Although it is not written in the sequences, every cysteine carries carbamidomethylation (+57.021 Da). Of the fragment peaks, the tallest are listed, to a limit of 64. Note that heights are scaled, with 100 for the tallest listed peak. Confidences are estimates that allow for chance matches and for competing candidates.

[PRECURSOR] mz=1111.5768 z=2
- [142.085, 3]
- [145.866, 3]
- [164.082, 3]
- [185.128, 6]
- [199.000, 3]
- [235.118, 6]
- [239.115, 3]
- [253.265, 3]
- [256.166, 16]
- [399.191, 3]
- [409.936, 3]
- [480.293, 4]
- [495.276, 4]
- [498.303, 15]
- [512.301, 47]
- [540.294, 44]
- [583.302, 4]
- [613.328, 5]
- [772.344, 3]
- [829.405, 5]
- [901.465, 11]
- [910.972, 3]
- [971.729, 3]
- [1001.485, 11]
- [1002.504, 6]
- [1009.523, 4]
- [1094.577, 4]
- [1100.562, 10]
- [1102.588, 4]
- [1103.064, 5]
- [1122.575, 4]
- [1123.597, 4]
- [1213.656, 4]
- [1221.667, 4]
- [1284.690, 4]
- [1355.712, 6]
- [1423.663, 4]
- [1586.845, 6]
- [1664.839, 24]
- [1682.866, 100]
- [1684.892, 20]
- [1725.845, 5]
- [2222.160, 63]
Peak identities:
b2: 185.128
int(HP): 235.118
int(HT): 239.115
b3: 256.166
int(PTEA): 399.191
y4-H2O: 480.293
y4: 498.303
a5: 512.301
b5: 540.294
y5: 613.328
y7: 829.405
y17-H2O(2+): 901.465
y9: 1001.485
b10: 1009.523
y10: 1100.562
precursor-H2O(2+): 1102.588
precursor-NH3(2+): 1103.064
b11: 1122.575
y11: 1213.656
b12: 1221.667
y12: 1284.690
y13: 1355.712
y16-H2O: 1664.839
y16: 1682.866
precursor: 2222.160
Proposed sequence: ALAFHPTEAALVTASEDHTLK
Certainty: firm
Modified residues: none
Error: +0.5 ppm
Explained intensity: 83%
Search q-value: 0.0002
Protein's organism: Trichoplusia ni
Order taken from the database: A1-L2, F4-H5, P6-E8, T13-A14, S15-E16, H18-K21

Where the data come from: The study's record names Spodoptera frugiperda and Trichoplusia ni. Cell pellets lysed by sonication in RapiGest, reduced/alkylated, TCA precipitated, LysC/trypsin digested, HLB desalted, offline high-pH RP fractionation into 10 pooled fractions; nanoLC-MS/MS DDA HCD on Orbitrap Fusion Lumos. Experimental condition: strain: High Five; material: cells; extract: tryptic peptides, high pH reversed-phase prefractionated; method: MaxQuant Andromeda peak list, HCD FTMS. The proteins had been digested by trypsin. Fragment m/z values are singly charged equivalents where a charge could be assigned, and as recorded otherwise.